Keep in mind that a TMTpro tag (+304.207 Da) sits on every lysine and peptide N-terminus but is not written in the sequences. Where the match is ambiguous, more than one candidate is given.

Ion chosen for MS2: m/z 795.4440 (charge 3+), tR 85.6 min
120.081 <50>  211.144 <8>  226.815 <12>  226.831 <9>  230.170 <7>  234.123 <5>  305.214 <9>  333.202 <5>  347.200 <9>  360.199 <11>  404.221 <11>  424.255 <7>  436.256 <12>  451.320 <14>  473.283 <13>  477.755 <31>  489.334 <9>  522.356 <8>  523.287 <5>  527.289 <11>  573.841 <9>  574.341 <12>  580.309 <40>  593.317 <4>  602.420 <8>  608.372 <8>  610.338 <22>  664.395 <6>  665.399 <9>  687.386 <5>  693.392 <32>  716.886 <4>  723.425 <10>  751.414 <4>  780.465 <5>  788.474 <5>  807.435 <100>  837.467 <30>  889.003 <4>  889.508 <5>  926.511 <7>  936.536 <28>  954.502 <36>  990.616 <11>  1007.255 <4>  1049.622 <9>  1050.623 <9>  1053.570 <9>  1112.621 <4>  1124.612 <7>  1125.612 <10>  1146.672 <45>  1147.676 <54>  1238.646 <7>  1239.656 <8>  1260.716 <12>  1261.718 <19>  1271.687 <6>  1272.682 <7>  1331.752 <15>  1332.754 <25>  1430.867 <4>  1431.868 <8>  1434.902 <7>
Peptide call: MSGINFVANPLVNIHLQGR 0.99
PTMs: only the fixed ones | Elemental formula: C100[13C]7H175N29[15N]2O28S | Explained intensity: 69% | Bond coverage: 16 of 18 | Observed mass: 2383.310 Da | Order taken from the database: Q17-R19
What each peak is:
120.081 <50>(immonium F)  211.144 <8>(int. PL)  226.815 <12>(?)  226.831 <9>(?)  230.170 <7>(?)  234.123 <5>(?)  305.214 <9>(tag ion)  333.202 <5>(?)  347.200 <9>(?)  360.199 <11>(y3)  404.221 <11>(?)  424.255 <7>(int. NPLV)  436.256 <12>(b1)  451.320 <14>(?)  473.283 <13>(y4)  477.755 <31>(?)  489.334 <9>(?)  522.356 <8>(?)  523.287 <5>(b2)  527.289 <11>(?)  573.841 <9>(y10++)  574.341 <12>(y10++ 13C)  580.309 <40>(b3)  593.317 <4>(y5-NH3)  602.420 <8>(?)  608.372 <8>(?)  610.338 <22>(y5)  664.395 <6>(?)  665.399 <9>(a4)  687.386 <5>(?)  693.392 <32>(b4)  716.886 <4>(?)  723.425 <10>(y6)  751.414 <4>(?)  780.465 <5>(?)  788.474 <5>(?)  807.435 <100>(b5)  837.467 <30>(y7)  889.003 <4>(?)  889.508 <5>(?)  926.511 <7>(a6)  936.536 <28>(y8)  954.502 <36>(b6)  990.616 <11>(?)  1007.255 <4>(?)  1049.622 <9>(y9)  1050.623 <9>(y9 13C)  1053.570 <9>(b7)  1112.621 <4>(?)  1124.612 <7>(b8)  1125.612 <10>(b8 13C)  1146.672 <45>(y10)  1147.676 <54>(y10 13C)  1238.646 <7>(b9)  1239.656 <8>(b9 13C)  1260.716 <12>(y11)  1261.718 <19>(?)  1271.687 <6>(?)  1272.682 <7>(?)  1331.752 <15>(y12)  1332.754 <25>(?)  1430.867 <4>(?)  1431.868 <8>(?)  1434.902 <7>(?)

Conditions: Enzymatic digestion was performed using trypsin. Analysis was carried out on Orbitrap Fusion Lumos.